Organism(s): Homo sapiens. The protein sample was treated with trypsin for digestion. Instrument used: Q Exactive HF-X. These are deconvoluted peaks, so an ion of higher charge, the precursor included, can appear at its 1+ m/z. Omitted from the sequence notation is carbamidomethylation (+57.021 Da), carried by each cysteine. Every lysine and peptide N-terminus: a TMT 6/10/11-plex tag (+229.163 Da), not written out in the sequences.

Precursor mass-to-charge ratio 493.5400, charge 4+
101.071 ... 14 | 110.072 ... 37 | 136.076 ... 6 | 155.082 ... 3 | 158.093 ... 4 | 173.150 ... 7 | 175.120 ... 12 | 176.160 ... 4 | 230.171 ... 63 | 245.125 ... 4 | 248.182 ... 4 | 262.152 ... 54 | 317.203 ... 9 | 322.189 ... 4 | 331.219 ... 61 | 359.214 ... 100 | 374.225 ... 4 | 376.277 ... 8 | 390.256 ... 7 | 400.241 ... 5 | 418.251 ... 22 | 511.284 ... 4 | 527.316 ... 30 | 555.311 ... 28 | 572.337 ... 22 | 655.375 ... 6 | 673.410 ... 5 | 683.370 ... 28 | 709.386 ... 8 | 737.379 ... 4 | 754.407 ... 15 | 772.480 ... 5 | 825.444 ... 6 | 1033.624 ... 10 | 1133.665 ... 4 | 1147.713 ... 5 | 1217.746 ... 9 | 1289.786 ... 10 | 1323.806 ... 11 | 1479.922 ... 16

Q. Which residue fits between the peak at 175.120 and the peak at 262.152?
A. The interval measures 87.032 and matches serine (S), residue mass 87.032.

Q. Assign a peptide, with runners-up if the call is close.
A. STHQAAIVSKIDSR [very high]

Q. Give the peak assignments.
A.
175.120	y1
262.152	y2
1033.624	y7
1217.746	y9
317.203	b1
418.251	b2
555.311	b3
683.370	b4
754.407	b5
825.444	b6
158.093	y1-NH3
245.125	y2-NH3
400.241	b2-H2O
737.379	b5-NH3
390.256	a2
527.316	a3
655.375	a4
673.410	SKID internal
101.071	imm Q
110.072	imm H
230.171	cleaved tag

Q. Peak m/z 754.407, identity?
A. m/z 754.407 is b5: the first 5 residues (STHQA), charge 1+.